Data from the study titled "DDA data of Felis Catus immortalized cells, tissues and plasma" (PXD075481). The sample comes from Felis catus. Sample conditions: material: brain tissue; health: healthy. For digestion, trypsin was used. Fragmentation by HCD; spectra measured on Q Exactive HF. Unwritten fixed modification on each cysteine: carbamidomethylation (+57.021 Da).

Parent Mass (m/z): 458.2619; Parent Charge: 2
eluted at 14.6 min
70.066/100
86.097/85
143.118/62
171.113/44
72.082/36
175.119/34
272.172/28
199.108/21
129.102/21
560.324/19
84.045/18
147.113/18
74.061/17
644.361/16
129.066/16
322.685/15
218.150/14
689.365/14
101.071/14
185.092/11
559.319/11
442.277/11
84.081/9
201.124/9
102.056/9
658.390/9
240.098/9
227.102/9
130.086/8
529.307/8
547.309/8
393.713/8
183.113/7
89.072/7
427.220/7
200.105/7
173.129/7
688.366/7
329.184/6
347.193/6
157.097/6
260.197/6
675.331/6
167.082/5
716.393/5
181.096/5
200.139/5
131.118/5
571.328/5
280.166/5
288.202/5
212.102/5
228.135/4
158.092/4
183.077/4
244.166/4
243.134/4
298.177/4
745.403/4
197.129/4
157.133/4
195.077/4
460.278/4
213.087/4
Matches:
1. AVTPSIEAK, probability 99%
Molecular formula: C40H70N10O14 | Share of listed intensity explained: 67% | Backbone bonds with an ion: 7 of 8 | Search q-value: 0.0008 | Measured neutral mass: 914.509 Da | Order taken from the database: A1-V2
Annotation: 70.066 = immonium P; 72.082 = immonium V; 74.061 = immonium T; 84.045 = immonium E-H2O; 84.081 = immonium K-NH3; 86.097 = immonium L/I; 102.056 = immonium E; 129.102 = y1-H2O; 130.086 = y1-NH3; 143.118 = a2; 147.113 = y1; 157.097 = internal PS-CO; 167.082 = internal PS-H2O; 171.113 = b2; 181.096 = internal TP-H2O; 185.092 = internal PS; 199.108 = internal TP; 200.139 = y2-H2O; 201.124 = y2-NH3; 218.150 = y2; 243.134 = internal IE; 244.166 = a3; 280.166 = internal VTP-H2O; 298.177 = internal VTP; 322.685 = y6^2+; 329.184 = y3-H2O; 347.193 = y3; 427.220 = internal PSIE; 460.278 = y4; 547.309 = y5; 644.361 = y6; 745.403 = y7